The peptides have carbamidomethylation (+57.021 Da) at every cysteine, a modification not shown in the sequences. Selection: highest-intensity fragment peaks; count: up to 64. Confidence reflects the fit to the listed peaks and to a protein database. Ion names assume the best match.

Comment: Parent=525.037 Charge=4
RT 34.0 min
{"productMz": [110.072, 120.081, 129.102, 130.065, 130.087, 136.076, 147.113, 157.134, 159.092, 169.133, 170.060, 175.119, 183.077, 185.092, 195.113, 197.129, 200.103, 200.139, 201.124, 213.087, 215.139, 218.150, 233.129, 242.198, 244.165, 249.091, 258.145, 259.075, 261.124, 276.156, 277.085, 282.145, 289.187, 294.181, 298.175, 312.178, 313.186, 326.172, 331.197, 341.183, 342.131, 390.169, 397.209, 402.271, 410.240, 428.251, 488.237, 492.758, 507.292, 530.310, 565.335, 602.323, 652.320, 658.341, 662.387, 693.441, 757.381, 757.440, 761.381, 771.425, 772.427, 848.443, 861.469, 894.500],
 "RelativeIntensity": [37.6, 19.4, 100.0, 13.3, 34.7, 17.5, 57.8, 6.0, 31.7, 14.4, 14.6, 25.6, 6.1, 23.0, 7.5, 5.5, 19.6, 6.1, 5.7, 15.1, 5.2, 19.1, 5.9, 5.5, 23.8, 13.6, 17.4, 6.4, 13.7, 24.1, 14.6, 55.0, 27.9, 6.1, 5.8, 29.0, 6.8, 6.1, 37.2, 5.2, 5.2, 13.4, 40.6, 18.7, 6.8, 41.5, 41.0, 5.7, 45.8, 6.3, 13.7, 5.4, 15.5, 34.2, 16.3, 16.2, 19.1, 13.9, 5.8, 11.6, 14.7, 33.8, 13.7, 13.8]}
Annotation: 147.113 is y1; 218.150 is y2; 289.187 is y3; 402.271 is y4; 565.335 is y5; 662.387 is y6; 602.323 is y12^2; 530.310 is b4; 757.440 is b6; 894.500 is b7; 848.443 is b15^2; 129.102 is y1-H2O; 130.087 is y1-NH3; 200.139 is y2-H2O; 201.124 is y2-NH3; 693.441 is b6-CH4SO; 242.198 is a2; 341.183 is int(PDK); 110.072 is imm(H); 136.076 is imm(Y)
Peptide: RIM[Oxidation]LLNHPDKGGSPYIAAK 99%
Theoretical neutral mass: 2096.1201 Da; Bond coverage: 9 of 18; From protein: Mitochondrial import inner membrane translocase subunit TIM14 (DNAJC19, Q96DA6); Species: Homo sapiens; Stretches of unproven order: R1-L4, L5-N6, P8-S13

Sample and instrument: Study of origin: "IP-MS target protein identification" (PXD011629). Monoclonal antibodies were used to immunoprecipitate their target proteins from cell culture extracts, maize or zebrafish tissue lysates. The specific bands, identified by comparison with a negative antibody control on SDS-PAGE and Western blot, were excised and analysed by LC-MS/MS to identify the antigen. Protease used: trypsin. Ion dissociation was performed by HCD.